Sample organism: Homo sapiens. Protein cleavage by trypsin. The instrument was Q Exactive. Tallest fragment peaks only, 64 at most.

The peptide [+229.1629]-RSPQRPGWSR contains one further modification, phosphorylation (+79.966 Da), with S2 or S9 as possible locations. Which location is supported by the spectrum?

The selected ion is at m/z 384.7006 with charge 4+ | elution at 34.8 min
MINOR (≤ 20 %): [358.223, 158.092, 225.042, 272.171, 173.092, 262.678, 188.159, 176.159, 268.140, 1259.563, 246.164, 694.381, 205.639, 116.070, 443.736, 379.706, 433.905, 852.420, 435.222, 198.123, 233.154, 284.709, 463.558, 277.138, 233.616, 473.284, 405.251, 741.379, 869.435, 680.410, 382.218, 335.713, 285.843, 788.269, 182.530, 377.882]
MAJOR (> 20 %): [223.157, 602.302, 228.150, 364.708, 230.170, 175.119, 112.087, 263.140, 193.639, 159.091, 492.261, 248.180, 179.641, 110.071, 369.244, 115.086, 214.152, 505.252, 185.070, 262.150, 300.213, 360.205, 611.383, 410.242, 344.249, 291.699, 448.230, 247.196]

What is seen for y8^2 at 492.261, y4 at 505.252 and y5 at 602.302 fits S2 and does not fit S9. Result: site S2, [+229.1629]-RS[+79.9663]PQRPGWSR.

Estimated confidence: high
Ions assigned:
- y1, 175.119
- y2, 262.150
- y3, 448.230
- y4, 505.252
- y5, 602.302
- y6^2, 379.706
- y7^2, 443.736
- y8^2, 492.261
- b1^2, 193.639
- b2^2, 277.138
- y1-NH3, 158.092
- y6-NH3, 741.379
- y7-NH3, 869.435
- y7-NH3^2, 435.222
- b2-H3PO4^2, 228.150
- b4-H3PO4, 680.410
- p-H3PO4^4, 360.205
- int. PQR, 382.218
- immonium R-NH3, 112.087
- immonium W, 159.091
- cleaved tag, 230.170